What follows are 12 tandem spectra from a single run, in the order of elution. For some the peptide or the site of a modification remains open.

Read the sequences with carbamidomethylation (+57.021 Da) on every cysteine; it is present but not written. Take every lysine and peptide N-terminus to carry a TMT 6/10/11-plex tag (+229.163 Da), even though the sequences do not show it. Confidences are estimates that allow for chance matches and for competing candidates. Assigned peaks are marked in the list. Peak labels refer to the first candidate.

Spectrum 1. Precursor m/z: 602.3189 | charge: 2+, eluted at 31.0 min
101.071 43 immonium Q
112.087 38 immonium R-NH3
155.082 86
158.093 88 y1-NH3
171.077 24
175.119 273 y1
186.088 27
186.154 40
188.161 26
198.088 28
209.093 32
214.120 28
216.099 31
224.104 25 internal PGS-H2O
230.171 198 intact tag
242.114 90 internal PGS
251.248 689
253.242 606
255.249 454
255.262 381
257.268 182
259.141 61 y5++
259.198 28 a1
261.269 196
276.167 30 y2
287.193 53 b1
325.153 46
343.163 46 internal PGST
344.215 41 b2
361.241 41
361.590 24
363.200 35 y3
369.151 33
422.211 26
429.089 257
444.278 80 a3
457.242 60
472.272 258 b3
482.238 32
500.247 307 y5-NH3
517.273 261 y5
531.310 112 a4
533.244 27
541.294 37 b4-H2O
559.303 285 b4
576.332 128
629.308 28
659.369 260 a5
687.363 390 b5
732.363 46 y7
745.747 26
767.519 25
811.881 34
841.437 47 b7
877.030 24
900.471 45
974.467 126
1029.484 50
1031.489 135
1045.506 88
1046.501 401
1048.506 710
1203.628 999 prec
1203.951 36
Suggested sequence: GGQSQPGSTR (0.98)
Modifications: only the fixed ones
Protein's organism: Cyprinodon variegatus
Measured neutral mass: 1202.623 Da

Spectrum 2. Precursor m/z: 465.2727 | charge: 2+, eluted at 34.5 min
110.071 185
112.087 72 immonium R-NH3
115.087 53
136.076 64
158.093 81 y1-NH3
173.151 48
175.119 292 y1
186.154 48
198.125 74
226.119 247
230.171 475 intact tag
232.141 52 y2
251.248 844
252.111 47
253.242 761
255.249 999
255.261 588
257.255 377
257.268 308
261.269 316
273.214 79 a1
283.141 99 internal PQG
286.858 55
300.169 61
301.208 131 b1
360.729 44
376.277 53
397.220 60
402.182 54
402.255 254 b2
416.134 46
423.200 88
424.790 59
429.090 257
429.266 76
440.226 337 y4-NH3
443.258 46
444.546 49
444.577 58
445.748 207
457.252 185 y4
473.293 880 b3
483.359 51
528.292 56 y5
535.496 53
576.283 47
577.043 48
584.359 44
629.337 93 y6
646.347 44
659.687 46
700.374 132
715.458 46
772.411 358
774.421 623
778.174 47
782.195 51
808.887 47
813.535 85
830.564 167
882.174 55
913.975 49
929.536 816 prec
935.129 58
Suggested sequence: ATAPQGR (0.65)
Measured neutral mass: 928.531 Da

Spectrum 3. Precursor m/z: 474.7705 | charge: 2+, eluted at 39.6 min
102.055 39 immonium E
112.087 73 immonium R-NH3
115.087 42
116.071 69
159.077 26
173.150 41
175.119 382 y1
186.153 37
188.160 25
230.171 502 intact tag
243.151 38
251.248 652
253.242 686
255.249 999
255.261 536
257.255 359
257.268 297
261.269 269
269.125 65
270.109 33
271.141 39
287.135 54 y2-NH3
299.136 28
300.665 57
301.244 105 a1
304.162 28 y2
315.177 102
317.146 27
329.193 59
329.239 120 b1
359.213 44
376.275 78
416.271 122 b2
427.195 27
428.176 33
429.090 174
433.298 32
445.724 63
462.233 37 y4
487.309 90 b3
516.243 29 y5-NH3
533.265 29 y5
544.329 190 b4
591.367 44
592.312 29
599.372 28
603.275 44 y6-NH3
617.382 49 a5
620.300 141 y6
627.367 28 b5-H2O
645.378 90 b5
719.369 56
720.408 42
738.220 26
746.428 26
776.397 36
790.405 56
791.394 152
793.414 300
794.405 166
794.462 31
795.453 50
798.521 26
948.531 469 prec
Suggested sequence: VSAGTER (0.90)
Modifications: only the fixed ones
Measured neutral mass: 947.526 Da

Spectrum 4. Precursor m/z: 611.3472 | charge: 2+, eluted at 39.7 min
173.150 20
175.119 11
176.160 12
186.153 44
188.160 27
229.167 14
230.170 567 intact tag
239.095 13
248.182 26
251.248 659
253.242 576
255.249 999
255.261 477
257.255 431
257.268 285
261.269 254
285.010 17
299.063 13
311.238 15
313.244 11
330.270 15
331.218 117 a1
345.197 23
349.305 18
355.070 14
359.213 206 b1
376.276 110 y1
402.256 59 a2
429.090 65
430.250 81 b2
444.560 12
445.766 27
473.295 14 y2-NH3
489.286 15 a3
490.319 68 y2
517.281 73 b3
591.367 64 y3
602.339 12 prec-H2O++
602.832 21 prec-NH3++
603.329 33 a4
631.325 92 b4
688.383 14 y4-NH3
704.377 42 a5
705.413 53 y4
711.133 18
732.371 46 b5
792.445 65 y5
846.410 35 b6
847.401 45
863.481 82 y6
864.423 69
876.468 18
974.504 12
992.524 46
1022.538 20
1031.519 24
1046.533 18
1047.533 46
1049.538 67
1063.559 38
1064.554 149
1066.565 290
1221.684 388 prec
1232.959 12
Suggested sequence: EASNTNK (0.85)
Modifications: only the fixed ones
Protein's organism: Cyprinodon variegatus
Measured neutral mass: 1220.680 Da

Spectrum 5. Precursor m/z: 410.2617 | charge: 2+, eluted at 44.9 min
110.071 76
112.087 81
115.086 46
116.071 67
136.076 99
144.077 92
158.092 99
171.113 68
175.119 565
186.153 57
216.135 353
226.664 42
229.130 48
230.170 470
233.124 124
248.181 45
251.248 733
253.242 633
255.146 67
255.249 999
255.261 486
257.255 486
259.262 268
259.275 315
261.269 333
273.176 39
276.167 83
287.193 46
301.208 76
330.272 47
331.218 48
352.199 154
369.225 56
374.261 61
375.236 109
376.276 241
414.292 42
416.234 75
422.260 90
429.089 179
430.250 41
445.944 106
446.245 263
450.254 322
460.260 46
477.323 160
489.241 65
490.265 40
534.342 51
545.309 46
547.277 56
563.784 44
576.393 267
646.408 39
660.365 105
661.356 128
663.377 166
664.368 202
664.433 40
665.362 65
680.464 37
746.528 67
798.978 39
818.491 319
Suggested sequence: unidentified
Measured neutral mass: 818.509 Da

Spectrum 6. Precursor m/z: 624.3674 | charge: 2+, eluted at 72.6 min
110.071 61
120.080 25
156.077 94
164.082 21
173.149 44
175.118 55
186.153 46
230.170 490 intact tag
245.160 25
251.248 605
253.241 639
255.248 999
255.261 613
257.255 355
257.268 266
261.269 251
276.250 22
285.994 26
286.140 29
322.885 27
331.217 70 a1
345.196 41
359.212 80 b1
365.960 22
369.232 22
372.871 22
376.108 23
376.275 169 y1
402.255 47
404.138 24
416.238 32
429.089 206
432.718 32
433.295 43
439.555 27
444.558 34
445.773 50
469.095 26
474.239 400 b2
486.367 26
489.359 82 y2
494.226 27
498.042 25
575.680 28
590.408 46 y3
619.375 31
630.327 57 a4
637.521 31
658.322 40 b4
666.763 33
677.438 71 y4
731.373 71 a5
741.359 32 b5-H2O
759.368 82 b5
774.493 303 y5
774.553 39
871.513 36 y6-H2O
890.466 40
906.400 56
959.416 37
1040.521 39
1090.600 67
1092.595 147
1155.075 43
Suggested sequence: EDPSTIK (0.85)
Modifications: only the fixed ones
Measured neutral mass: 1246.720 Da

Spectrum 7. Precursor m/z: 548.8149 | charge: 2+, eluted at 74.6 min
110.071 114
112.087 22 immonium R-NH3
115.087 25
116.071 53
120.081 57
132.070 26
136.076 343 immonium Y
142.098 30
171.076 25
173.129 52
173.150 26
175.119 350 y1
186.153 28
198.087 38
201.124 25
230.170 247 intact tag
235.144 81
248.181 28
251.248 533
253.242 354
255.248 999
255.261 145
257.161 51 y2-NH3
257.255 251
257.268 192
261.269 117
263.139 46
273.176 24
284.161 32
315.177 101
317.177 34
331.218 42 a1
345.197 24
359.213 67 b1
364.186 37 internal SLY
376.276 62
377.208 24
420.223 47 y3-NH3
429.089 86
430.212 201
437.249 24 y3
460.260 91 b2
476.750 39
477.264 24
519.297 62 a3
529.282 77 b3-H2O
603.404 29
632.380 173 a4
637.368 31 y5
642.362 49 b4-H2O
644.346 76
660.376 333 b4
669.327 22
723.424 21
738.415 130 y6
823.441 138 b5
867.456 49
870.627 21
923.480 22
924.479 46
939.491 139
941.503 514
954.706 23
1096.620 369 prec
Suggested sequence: ETSLYVR (0.65)
Measured neutral mass: 1095.615 Da

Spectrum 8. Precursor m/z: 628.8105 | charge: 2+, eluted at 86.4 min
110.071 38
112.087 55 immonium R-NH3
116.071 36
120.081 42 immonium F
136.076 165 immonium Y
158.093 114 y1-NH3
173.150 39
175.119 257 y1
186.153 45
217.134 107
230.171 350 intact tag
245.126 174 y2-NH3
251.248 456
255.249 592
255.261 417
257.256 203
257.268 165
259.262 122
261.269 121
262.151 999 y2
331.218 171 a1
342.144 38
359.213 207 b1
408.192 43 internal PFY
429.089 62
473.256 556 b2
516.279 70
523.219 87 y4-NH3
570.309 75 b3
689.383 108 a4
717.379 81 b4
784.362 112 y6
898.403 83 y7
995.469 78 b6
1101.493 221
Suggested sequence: ENPFYDSR (0.85)
Modifications: only the fixed ones
Measured neutral mass: 1255.606 Da

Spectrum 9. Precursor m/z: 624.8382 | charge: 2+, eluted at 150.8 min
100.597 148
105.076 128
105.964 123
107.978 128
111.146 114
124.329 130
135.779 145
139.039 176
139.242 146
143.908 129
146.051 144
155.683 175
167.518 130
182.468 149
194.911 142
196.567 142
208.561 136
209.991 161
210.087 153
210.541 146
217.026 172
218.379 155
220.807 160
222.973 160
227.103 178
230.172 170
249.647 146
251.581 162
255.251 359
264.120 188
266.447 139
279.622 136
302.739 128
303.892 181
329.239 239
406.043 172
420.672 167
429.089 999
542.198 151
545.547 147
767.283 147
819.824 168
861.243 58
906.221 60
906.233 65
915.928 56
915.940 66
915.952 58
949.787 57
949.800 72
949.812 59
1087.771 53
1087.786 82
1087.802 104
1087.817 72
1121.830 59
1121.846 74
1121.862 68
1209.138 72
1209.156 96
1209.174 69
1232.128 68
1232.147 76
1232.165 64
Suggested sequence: unidentified
Measured neutral mass: 1247.662 Da

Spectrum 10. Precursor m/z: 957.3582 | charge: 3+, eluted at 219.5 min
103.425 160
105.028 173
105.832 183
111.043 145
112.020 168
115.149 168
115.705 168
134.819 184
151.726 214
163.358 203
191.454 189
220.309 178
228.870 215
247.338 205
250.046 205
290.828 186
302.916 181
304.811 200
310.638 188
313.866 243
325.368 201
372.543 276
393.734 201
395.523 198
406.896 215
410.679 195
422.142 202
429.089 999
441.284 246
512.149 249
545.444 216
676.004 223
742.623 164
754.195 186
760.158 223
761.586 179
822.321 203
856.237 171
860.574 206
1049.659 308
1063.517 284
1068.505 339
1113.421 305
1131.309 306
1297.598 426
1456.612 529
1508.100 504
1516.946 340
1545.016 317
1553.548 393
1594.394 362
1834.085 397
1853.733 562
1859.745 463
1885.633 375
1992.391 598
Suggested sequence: unassigned
Measured neutral mass: 2869.053 Da

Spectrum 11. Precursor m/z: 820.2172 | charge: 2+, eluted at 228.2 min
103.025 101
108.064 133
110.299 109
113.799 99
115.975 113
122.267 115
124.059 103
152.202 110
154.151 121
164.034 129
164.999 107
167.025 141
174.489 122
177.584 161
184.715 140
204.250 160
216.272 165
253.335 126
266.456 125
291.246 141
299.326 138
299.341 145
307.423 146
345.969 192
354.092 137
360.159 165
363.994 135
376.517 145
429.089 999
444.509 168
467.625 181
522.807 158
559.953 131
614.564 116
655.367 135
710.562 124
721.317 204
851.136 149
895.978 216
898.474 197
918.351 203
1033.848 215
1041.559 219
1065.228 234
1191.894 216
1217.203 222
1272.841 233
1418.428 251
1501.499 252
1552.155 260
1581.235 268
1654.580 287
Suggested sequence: unknown
Measured neutral mass: 1638.420 Da

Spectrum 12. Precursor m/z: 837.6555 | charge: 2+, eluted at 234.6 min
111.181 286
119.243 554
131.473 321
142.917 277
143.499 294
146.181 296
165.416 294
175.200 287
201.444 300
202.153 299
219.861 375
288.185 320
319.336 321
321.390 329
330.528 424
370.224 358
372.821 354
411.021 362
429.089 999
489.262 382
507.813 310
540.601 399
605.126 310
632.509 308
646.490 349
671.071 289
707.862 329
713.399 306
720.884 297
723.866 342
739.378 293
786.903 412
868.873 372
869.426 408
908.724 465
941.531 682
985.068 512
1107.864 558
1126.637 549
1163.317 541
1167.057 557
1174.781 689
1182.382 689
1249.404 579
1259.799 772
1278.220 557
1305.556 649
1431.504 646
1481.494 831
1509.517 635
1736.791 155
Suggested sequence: unknown
Measured neutral mass: 1673.296 Da

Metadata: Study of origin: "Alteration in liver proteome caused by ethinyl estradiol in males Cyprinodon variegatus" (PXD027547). Sample from Cyprinodon variegatus. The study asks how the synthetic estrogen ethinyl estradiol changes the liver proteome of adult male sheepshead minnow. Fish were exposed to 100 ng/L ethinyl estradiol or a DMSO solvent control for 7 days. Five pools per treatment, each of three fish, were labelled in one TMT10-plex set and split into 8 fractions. Digestion protease: trypsin. These spectra were measured on LTQ Orbitrap Elite.